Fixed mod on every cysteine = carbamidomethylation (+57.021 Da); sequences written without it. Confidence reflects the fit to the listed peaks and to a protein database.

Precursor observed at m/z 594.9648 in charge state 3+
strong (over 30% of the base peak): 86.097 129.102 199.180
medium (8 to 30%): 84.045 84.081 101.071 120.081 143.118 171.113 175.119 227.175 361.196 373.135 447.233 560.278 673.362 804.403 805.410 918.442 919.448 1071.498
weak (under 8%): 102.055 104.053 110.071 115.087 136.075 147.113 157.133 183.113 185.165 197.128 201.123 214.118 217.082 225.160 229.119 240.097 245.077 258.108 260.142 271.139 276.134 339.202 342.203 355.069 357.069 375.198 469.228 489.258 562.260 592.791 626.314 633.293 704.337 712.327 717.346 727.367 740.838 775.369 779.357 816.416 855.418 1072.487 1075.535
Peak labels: y1 +R at 175.119 | y2 +W at 361.196 | y3 +Q at 489.258 | y4 +H at 626.314 | y5 +T at 727.367 | y6 +Q at 855.418 | y8 +SE at 1071.498 | y9 2+ +L at 592.791 | b2 +LL at 227.175 | b3 +D at 342.203 | y11-H2O 2+ at 712.327 | a2 at 199.180 | int(DEQ) at 373.135 | imm. E-H2O at 84.045 | imm. L/I at 86.097 | imm. Q at 101.071 | imm. E at 102.055 | imm. H at 110.071
Candidate: LLDEQLSEQTHQWR, probability 99%
Modifications: none | Monoisotopic mass: 1781.8697 Da | Intensity explained: 45% | Backbone bonds with an ion: 10 of 13 | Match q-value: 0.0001 | Observed mass: 1781.873 Da
Likely interfering peptide: IGVNMINAAER [z=2] - b2 at 171.113 | y3 at 375.198 | y5 at 560.278 | y6 at 673.362 | y7 at 804.403 | y8 at 918.442

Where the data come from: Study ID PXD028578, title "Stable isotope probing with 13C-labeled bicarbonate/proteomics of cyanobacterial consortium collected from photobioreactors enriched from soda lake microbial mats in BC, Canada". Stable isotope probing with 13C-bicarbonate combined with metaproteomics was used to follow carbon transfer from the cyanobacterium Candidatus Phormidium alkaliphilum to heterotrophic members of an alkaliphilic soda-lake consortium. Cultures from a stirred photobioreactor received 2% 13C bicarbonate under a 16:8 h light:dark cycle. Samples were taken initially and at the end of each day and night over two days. Sample details: organism: cyanobacterial consortium (Candidatus Phormidium alkaliphilum with heterotrophic bacteria); material: cell pellet; treatment: 13C-bicarbonate (2% 13C); setting: stirred photobioreactor, 16:8 h light:dark. For digestion, trypsin was used. Spectra were recorded on Q Exactive using HCD fragmentation.